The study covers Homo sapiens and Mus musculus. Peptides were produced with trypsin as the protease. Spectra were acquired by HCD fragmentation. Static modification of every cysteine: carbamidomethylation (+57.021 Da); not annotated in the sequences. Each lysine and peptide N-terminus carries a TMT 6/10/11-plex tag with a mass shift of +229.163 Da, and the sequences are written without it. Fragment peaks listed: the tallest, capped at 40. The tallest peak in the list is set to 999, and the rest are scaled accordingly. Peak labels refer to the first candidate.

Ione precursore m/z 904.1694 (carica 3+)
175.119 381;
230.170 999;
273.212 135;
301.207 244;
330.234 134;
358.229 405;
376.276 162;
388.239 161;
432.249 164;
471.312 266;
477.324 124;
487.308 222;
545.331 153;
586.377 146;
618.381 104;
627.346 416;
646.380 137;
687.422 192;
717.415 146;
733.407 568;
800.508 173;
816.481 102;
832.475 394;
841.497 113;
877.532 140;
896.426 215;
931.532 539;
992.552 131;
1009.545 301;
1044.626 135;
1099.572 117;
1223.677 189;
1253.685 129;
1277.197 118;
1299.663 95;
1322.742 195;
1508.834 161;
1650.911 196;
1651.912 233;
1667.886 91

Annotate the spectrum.
175.119: y1; 230.170: whole tag; 330.234: a1; 358.229: b1; 471.312: b2; 618.381: b3; 627.346: y8^2+; 733.407: b4; 832.475: b5; 896.426: y7; 1044.626: b7; 1253.685: y8

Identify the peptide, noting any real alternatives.
#1 QLFDVVIVQADKPNFFTDR	confident, 99%

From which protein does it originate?
5'-nucleotidase domain containing 2 (Nt5dc2, A0A2I3BR81, Mus musculus), residues 322 to 340.

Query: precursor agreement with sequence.
Theoretical m/z 904.1705; mass error -1.2 ppm.

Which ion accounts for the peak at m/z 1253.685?
The m/z 1253.685 peak is y8, meaning the last 8 residues (KPNFFTDR), charge 1+.